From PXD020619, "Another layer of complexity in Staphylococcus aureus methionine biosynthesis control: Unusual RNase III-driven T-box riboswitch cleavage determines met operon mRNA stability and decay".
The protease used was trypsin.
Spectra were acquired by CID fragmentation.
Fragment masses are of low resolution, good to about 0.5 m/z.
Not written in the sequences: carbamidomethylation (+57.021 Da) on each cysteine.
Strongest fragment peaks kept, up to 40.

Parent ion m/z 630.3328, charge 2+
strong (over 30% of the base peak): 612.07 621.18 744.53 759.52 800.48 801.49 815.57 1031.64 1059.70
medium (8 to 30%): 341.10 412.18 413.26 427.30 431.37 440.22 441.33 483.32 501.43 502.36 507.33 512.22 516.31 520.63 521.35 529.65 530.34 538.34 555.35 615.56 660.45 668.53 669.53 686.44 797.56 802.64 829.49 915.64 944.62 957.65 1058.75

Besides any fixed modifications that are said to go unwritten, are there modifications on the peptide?
Yes, the peptide has a heavy SILAC label on K11.

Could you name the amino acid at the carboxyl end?
Lysine [K].

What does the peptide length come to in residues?
A total of 11 residues.

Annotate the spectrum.
427.30 b4-H2O+; 431.37 y3+; 502.36 y4+; 516.31 b5+; 615.56 y5+; 621.18 precursor-H2O++; 744.53 y6+; 797.56 y7-H2O+; 815.57 y7+; 829.49 b8+; 944.62 y8+; 1031.64 y9+

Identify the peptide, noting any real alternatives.
LDSEAEIAYIK(+8.01) (almost certain, 99%)